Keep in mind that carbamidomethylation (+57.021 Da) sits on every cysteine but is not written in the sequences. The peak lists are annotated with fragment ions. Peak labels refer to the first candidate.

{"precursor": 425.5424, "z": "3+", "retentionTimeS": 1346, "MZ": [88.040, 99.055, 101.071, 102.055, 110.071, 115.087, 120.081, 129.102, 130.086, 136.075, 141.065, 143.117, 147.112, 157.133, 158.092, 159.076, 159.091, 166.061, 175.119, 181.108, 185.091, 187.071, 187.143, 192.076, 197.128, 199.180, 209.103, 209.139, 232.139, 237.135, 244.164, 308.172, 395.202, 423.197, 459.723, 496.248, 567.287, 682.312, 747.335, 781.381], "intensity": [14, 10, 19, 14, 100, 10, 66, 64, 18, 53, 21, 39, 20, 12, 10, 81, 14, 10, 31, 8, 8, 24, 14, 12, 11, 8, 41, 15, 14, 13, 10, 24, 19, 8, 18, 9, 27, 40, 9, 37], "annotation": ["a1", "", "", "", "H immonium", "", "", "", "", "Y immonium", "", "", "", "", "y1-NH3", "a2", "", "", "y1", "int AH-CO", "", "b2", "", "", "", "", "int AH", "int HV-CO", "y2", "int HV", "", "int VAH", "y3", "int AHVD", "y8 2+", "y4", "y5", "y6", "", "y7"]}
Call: DAVAHVDATYGR - 99%
Mods: none; Share of listed intensity explained: 60%; Bond coverage: 9 of 11; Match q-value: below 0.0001; Order not shown by the fragments: D1-A2, V3-A4

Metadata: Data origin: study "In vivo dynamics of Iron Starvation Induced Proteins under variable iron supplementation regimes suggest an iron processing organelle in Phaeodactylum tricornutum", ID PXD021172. Sampled organism(s): Phaeodactylum tricornutum. Conditions of this sample: material: cells. The sample was digested using trypsin. The measurements were made on Q Exactive Plus.